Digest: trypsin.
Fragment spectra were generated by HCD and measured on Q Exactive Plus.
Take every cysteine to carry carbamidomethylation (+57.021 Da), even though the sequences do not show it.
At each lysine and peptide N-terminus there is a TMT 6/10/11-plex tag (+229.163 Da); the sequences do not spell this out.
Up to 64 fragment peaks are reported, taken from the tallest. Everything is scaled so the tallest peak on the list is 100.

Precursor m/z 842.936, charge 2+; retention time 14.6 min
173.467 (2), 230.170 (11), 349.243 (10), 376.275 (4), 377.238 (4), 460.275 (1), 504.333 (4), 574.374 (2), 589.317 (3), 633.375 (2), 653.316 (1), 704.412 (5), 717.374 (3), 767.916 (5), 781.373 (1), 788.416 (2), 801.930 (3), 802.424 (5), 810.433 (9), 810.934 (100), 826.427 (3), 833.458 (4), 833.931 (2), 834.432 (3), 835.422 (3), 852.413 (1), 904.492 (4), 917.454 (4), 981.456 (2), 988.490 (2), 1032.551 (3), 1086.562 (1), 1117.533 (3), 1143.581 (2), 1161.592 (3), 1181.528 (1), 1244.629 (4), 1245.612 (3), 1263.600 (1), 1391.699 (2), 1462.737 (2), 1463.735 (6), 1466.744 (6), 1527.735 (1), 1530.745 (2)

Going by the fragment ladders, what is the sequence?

Precursor neutral mass is 1683.857 Da (m/z 842.936, charge state 2+).

y ions read from the C-terminal end; the starting point is water plus a proton (19.018):
y1 376.275: +357.257 = K(+229.16)
y2 504.333: +128.058 = Q
y3 633.375: +129.042 = E
y4 704.412: +71.037 = A
y5 833.458: +129.046 = E
y6 904.492: +71.034 = A
y7 1032.551: +128.059 = Q
y8 1161.592: +129.041 = E
From the final y ion to the full peptide (MH+): 523.27 = a gap (could be F + M(+15.99), or M + Y, after taking off the terminal +229.16, in either order)

With a proton (1.007) as the starting point, the b ladder from the N-terminus reads:
b1 377.238: +376.231 = F with the terminal +229.16
b3 653.316: +276.078 = a gap (could be E + M(+15.99), in either order)
b4 781.373: +128.057 = Q
b5 852.413: +71.040 = A
b6 981.456: +129.043 = E
b8 1181.528: +200.072 = a gap (could be A + E, in either order)
MH+ less water exceeds the last b ion by 485.33, corresponding to a gap (could be K(+229.16) + Q, in either order)

Between the cleavages of b 377.238 and y 1161.592, by the precursor mass: 147.04 = M(+15.99)

The matched peptide is FM[+15.9949]EQAEAEQK, calculated mass 1683.854 Da.

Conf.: 99%
Identified fragments: 376.275 -> y1 +K; 504.333 -> y2 +Q; 633.375 -> y3 +E; 704.412 -> y4 +A; 833.458 -> y5 +E; 904.492 -> y6 +A; 1032.551 -> y7 +Q; 1161.592 -> y8 +E; 377.238 -> b1 +F; 653.316 -> b3 +M[+15.9949]E; 781.373 -> b4 +Q; 852.413 -> b5 +A; 981.456 -> b6 +E; 1181.528 -> b8 +AE; 1143.581 -> y8-H2O; 1244.629 -> y9-CH4SO; 460.275 -> b2-CH4SO; 589.317 -> b3-CH4SO; 717.374 -> b4-CH4SO; 788.416 -> b5-CH4SO; 917.454 -> b6-CH4SO; 988.490 -> b7-CH4SO; 1117.533 -> b8-CH4SO; 349.243 -> a1; 810.934 -> p-CH4SO²⁺; 833.931 -> p-H2O²⁺; 230.170 -> whole tag; 834.432 -> p-H2O²⁺ isotope